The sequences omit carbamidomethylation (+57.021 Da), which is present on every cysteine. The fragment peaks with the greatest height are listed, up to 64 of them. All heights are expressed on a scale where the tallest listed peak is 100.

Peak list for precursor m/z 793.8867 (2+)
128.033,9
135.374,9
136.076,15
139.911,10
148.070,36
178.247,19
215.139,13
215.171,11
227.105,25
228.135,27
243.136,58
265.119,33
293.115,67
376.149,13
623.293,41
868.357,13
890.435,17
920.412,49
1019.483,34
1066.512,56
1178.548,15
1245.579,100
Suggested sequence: IEVPEVSQSEEGQR
ID confidence: 0.90
Modifications: none
Precursor error: +0.3 ppm
Intensity explained: 48%
Bond coverage: 4 of 13
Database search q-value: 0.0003
Protein match: Paralyzed arrest at two-fold protein 6 (pat-6, O16785)
Protein positions: 145-158
Taxon: Caenorhabditis elegans
Observed mass: 1585.759 Da
Residues the ladder does not order: I1-E2, P4-E5, S7-R14
Peak assignments: 215.139: a2; 227.105: int. PE; 243.136: b2; 623.293: y11(2+); 920.412: y8; 1019.483: y9; 1245.579: y11

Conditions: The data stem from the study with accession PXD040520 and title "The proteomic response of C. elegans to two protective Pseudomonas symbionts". Taxonomy: Caenorhabditis elegans. Sample conditions: material: whole body; genotype: wild type; treatment: Pseudomonas lurida MYb11; time: 12 h post L4 (young adult); medium: peptone-free medium plates. Cleaved with trypsin. Instrument: Orbitrap Fusion Lumos; fragmentation: HCD.